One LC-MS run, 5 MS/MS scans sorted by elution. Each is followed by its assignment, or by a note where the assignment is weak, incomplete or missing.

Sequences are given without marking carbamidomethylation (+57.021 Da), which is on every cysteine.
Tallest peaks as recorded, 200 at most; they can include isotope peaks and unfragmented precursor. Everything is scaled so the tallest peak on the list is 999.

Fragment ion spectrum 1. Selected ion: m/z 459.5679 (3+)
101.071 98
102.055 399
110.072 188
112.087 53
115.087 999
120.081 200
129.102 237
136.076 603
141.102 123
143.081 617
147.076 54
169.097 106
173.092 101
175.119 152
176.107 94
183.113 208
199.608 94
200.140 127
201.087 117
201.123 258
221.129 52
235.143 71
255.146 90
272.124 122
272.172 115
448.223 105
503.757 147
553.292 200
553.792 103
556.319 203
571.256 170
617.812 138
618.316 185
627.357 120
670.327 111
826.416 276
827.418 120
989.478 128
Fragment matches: 175.119 [y1 +R] | 272.172 [y2 +P] | 503.757 [y8(2+)] | 553.292 [y9(2+) +V] | 617.812 [y10(2+) +E] | 143.081 [b2 +AA] | 272.124 [b3 +E] | 255.146 [y2-NH3] | 826.416 [y7-NH3] | 989.478 [y8-NH3] | 115.087 [a2] | 173.092 [int AE-CO] | 201.087 [int AE] | 101.071 [imm Q] | 102.055 [imm E] | 112.087 [imm R-NH3] | 136.076 [imm Y] | 553.792 [y9(2+) 13C] | 618.316 [y10(2+) 13C] | 827.418 [y7-NH3 13C]
Suggested sequence: AAEVYGTERQPR
P(correct): 90%
Monoisotopic mass: 1375.6844 Da | Cleavages seen: 5 of 11 | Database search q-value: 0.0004 | Organism: Homo sapiens | Neutral mass: 1375.682 Da | Order not shown by the fragments: Y5-Q10

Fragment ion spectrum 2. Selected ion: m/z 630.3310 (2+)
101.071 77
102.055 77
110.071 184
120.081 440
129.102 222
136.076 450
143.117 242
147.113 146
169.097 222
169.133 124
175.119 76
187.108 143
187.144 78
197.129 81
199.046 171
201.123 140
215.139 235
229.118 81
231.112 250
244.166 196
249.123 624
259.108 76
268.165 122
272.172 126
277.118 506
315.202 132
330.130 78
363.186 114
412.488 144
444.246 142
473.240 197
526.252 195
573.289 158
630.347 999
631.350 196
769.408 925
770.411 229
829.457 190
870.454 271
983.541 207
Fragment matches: 147.113 [y1 +K] | 244.166 [y2 +P] | 315.202 [y3 +A] | 444.246 [y4 +E] | 573.289 [y5 +E] | 769.408 [y7 +PV] | 870.454 [y8 +T] | 983.541 [y9 +L] | 277.118 [b2 +EF] | 129.102 [y1-H2O] | 259.108 [b2-H2O] | 473.240 [b4-H2O] | 102.055 [a1] | 249.123 [a2] | 169.097 [int AP] | 169.133 [int PV-CO] | 187.144 [int LT-CO] | 197.129 [int PV] | 201.123 [int VE-CO] | 215.139 [int LT] | 229.118 [int VE] | 330.130 [int EEA] | 526.252 [int PVEEA] | 120.081 [imm F] | 770.411 [y7 13C]
Suggested sequence: EFLTPVEEAPK
P(correct): 99%
Monoisotopic mass: 1258.6445 Da | Cleavages seen: 8 of 10 | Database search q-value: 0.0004 | Neutral mass: 1258.647 Da | Order not shown by the fragments: E1-F2, P5-V6

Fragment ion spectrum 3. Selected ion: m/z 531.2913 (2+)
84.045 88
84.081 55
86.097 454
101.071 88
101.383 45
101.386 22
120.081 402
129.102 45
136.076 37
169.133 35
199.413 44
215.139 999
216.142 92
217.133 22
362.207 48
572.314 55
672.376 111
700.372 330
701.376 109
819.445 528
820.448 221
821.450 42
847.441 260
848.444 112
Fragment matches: 215.139 [y2 +PV] | 362.207 [y3 +F] | 572.314 [b6] | 700.372 [b7 +Q] | 847.441 [b8 +F] | 672.376 [a7] | 819.445 [a8] | 84.045 [imm Q-NH3] | 86.097 [imm L/I] | 101.071 [imm Q] | 120.081 [imm F] | 216.142 [y2 13C] | 701.376 [b7 13C] | 820.448 [a8 13C] | 821.450 [a8 13C2] | 848.444 [b8 13C]
Suggested sequence: SSRAGLQFPV
P(correct): 75%
Neutral mass: 1060.568 Da

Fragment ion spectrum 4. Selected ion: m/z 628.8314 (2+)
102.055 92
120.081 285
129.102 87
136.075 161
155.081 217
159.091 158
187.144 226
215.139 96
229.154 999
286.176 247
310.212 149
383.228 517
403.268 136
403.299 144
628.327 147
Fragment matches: 229.154 [y2 +PI] | 286.176 [y3 +G] | 383.228 [y4 +P] | 215.139 [b2 +LT] | 310.212 [b3-H2O] | 187.144 [a2] | 155.081 [int PG] | 102.055 [imm E]
Suggested sequence: LTLVCESAPGPI
P(correct): 90%
Monoisotopic mass: 1255.6482 Da | Cleavages seen: 4 of 11 | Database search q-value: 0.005 | Organism: Homo sapiens | Neutral mass: 1255.648 Da | Order not shown by the fragments: L1-T2, L3-A8, P11-I12

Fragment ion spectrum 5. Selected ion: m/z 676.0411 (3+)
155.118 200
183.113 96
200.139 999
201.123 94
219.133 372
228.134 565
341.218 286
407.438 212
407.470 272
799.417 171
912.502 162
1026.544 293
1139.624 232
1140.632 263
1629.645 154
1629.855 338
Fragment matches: 219.133 [y2 +TV] | 228.134 [b2 +NI] | 341.218 [b3 +I] | 1026.544 [b9] | 1139.624 [b10 +I] | 201.123 [y2-H2O] | 200.139 [a2] | 1140.632 [b10 13C]
Suggested sequence: NIILEEGKEILVGDVGQTV
P(correct): 90%
Monoisotopic mass: 2025.0994 Da | Cleavages seen: 5 of 18 | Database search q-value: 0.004 | Organism: Homo sapiens | Neutral mass: 2025.101 Da | Order not shown by the fragments: N1-I2, L4-E9, L11-Q17, T18-V19

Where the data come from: Organism: Homo sapiens. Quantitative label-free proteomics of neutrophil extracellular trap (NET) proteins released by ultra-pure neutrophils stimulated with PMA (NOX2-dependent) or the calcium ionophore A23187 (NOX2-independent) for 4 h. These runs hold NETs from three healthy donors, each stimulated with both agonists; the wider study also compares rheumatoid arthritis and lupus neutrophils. The peptides come from proteins digested with trypsin. The instrument was Q Exactive.